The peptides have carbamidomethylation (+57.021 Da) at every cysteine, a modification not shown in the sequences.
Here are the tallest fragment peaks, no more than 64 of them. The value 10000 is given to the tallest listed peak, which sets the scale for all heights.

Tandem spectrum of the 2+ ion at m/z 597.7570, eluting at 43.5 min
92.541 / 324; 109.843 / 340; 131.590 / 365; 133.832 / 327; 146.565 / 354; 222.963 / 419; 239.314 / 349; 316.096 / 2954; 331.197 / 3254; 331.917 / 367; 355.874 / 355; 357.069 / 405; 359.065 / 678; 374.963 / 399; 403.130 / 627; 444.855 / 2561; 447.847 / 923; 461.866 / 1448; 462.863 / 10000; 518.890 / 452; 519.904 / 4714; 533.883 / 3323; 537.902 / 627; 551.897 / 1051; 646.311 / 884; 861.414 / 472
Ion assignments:
316.096 → b3-H2O+
331.197 → y3+
403.130 → b4-H2O+
646.311 → y6+
861.414 → y8+
Candidates:
1. EGM[Oxidation]SQSNNPSK [90%]
Modifications: oxidation on M3 | Precursor error: +1.0 ppm | Share of listed intensity explained: 22% | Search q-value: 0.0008 | Source protein: Urease subunit beta (ureB, P69996) | Order not fixed by the main ion series: E1-M3, S4-Q5, S6-N8, P9-K11

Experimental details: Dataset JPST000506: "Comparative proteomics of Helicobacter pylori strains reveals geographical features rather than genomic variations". Conditions of this sample: organism: Helicobacter pylori. Proteins were proteolysed with trypsin.